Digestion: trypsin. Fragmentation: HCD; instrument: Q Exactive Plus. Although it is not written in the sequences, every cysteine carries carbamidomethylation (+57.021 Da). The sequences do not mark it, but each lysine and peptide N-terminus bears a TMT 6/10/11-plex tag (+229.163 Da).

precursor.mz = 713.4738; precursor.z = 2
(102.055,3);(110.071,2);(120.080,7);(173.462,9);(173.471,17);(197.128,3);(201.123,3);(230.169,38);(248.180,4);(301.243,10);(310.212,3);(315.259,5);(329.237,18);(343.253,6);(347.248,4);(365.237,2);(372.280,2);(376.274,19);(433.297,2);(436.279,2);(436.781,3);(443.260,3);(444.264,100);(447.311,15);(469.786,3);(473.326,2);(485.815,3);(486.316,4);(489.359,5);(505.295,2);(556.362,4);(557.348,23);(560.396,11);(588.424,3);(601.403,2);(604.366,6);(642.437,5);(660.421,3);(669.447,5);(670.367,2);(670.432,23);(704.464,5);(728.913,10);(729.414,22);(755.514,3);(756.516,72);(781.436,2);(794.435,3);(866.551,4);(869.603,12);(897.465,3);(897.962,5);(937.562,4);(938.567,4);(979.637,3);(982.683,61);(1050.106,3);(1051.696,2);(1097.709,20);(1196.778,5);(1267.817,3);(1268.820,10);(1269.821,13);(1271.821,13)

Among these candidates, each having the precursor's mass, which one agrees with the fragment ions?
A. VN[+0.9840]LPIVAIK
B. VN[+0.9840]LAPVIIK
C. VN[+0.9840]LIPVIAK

C, sequence VN[+0.9840]LIPVIAK.

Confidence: 99%
Annotation: PV internal 197.128; tag ion 230.169; a1+ 301.243; IPV internal 310.212; b1+ 329.237; y1+ 376.274; b2+ 444.264; y2+ 447.311; b3+ 557.348; y3+ 560.396; y4-NH3+ 642.437; b4+ 670.432; p-H2O++ 704.464; y5+ 756.516; b6+ 866.551; y6+ 869.603; b7+ 979.637; y7+ 982.683; y8+ 1097.709